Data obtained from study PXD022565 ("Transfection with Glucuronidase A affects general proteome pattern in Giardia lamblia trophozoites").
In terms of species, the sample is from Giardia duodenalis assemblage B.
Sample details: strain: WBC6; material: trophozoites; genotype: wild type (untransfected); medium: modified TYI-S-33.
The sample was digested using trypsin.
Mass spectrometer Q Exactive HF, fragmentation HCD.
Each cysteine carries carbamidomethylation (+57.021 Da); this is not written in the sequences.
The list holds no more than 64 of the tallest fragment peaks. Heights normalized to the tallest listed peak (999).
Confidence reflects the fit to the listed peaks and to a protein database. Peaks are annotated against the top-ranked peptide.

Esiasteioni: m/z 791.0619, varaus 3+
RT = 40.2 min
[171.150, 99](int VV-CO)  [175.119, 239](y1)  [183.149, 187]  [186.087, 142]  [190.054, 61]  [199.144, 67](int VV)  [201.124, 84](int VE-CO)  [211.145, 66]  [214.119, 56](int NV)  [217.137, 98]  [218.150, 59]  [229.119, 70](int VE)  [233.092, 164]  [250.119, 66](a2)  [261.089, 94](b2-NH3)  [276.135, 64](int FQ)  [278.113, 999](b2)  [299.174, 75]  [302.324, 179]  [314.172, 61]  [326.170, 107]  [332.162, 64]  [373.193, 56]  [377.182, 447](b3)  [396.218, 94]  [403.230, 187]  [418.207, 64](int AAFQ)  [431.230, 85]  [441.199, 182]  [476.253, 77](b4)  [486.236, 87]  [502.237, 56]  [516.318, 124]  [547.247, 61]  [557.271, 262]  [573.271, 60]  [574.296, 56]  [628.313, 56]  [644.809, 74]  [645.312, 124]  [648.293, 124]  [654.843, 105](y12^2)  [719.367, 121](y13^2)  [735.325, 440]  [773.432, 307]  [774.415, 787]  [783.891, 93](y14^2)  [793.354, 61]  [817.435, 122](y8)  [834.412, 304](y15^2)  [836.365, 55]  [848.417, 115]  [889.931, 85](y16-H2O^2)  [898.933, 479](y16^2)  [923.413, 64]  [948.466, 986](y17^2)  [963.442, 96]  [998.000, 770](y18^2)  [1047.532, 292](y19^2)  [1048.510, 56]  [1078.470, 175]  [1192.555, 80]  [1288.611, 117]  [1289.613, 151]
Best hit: YNVVVETEEAYTRPAGAAFQR
Certainty: very high
PTMs: none | Elemental formula: C105H159N29O34 | Theoretical neutral mass: 2370.1604 Da | Error: +1.5 ppm | Bond coverage: 10 of 20 | Neutral mass: 2370.164 Da